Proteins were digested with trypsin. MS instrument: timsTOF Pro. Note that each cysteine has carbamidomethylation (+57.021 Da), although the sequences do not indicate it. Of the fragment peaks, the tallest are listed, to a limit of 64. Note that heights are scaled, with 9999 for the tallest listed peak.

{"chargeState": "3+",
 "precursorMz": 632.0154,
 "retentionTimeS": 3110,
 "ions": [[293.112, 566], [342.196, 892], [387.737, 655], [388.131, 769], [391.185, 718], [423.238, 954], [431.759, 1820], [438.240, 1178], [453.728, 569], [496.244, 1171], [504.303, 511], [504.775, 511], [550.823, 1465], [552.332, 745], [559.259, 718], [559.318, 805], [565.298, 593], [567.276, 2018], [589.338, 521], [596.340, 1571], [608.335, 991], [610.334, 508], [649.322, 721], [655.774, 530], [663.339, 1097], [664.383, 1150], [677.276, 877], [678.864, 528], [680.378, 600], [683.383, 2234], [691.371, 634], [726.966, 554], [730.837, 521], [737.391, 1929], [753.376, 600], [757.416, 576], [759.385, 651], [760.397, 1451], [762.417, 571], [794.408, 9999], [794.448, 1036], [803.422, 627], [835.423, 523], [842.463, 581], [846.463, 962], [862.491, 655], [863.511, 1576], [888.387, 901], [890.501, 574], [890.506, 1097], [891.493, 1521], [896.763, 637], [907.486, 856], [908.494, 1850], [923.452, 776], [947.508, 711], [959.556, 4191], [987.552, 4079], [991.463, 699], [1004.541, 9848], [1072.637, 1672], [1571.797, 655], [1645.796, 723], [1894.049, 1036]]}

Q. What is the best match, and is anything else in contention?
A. KLDKEYLPIGGLADFSK (confidence 0.99)

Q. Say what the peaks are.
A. int. EY 293.112, y4 496.244, b9++ 550.823, y11++ 559.318, y5 567.276, b5-H2O 596.340, y6-NH3 663.339, b12++ 664.383, y7 737.391, b14++ 757.416, b6-NH3 760.397, y8 794.408, b7 890.501, y9 907.486, a8 959.556, b8 987.552, y10 1004.541

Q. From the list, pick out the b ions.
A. b7, b8, b9, b12 and b14.

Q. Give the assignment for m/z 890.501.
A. m/z 890.501 is identified as b7, representing the first 7 residues (KLDKEYL), charge 1+.

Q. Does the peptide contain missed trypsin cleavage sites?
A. 2, C-terminal to K1 and K4.

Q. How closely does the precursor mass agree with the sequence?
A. The calculated m/z comes out at 632.0155, for an error of -0.2 ppm.